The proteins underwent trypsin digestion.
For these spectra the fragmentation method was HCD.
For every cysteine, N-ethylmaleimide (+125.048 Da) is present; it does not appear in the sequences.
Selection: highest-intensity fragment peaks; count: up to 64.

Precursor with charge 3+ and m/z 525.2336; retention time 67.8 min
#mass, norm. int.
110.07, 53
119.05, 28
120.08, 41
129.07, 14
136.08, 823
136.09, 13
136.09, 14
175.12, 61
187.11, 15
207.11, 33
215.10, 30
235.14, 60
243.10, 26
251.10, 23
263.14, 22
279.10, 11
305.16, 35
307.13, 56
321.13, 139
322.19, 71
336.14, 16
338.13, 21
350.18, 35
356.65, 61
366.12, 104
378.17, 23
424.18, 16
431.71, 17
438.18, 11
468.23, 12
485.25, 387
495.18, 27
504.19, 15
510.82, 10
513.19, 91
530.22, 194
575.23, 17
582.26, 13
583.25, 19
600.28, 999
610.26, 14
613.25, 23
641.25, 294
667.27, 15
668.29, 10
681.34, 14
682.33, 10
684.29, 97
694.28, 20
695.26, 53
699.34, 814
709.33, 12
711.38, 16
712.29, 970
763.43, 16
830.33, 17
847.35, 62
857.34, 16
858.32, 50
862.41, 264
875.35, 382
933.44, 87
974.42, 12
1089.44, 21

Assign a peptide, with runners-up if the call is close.
HCFQAYVDYFR
Confidence in the match: 99%

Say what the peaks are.
175.12 y1, 322.19 y2, 485.25 y3, 600.28 y4, 699.34 y5, 350.18 y5^2, 862.41 y6, 431.71 y6^2, 933.44 y7, 366.12 b2, 513.19 b3, 641.25 b4, 321.13 b4^2, 712.29 b5, 356.65 b5^2, 875.35 b6, 438.18 b6^2, 974.42 b7, 1089.44 b8, 305.16 y2-17, 468.23 y3-17, 582.26 y4-18, 583.25 y4-17, 681.34 y5-18, 682.33 y5-17, 495.18 b3-18, 694.28 b5-18, 695.26 b5-17, 857.34 b6-18, 858.32 b6-17, 338.13 a2, 613.25 a4, 684.29 a5, 847.35 a6, 187.11 VD-28 internal, 215.10 VD internal, 235.14 YV-28 internal, 251.10 DY-28 internal, 263.14 YV internal, 279.10 DY internal, 378.17 YVD internal, 504.19 CFQ internal, 575.23 CFQA internal, 110.07 H immonium, 120.08 F immonium, 136.08 Y immonium

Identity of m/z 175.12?
At m/z 175.12: y1, corresponding to the last residue (R), charge 1+.

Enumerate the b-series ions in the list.
b2, b3, b4, b5, b6, b7 and b8.

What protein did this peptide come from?
Cytochrome c oxidase subunit (Rt10032_c14g5211, A0A511KNU2, Rhodotorula toruloides), residues 28 to 38 (not unique: other genes encoding it, 1).